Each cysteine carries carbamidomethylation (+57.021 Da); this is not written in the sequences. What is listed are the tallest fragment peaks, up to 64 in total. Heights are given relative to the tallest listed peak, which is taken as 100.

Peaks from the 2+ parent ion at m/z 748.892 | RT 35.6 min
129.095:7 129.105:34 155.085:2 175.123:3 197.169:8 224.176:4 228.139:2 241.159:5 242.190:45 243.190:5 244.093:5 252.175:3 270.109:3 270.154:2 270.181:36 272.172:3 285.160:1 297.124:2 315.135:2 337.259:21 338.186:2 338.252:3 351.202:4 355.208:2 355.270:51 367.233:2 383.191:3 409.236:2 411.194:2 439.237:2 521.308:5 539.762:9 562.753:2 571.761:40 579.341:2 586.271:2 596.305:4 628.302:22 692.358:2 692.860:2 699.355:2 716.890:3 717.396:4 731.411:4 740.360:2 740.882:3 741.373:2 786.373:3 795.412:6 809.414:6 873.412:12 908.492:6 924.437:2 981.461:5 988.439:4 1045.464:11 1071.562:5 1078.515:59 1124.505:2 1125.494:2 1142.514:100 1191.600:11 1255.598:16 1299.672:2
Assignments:
* 338.186 = y2
* 439.237 = y3
* 586.271 = y4
* 699.355 = y5
* 786.373 = y6
* 873.412 = y7
* 988.439 = y8
* 1045.464 = y9
* 1142.514 = y10
* 571.761 = y10^2
* 1255.598 = y11
* 628.302 = y11^2
* 692.358 = y12^2
* 242.190 = b2
* 355.270 = b3
* 809.414 = y7-64
* 924.437 = y8-64
* 981.461 = y9-64
* 1078.515 = y10-64
* 1124.505 = y10-18
* 1125.494 = y10-17
* 539.762 = y10-64^2
* 562.753 = y10-18^2
* 1191.600 = y11-64
* 596.305 = y11-64^2
* 224.176 = b2-18
* 337.259 = b3-18
* 716.890 = precursor-64^2
* 270.109 = internal PGD
* 383.191 = internal LPGD
* 692.860 = y12^2 M+1
* 717.396 = precursor-64^2 M+1
Candidate: LKLPGDSSLM[Oxidation]TYR
Match confidence: high
Mods: oxidation on M10
Elemental formula: C65H109N17O21S
Calculated monoisotopic mass: 1495.7705 Da
Intensity explained: 73%
From protein: DDB1- and CUL4-associated factor 11 (DCAF11, Q8TEB1)
Position in protein: 420-432
Order not fixed by the main ion series: Y12-R13

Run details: Organism: Homo sapiens. enzyme=trypsin. Fragmentation technique: HCD.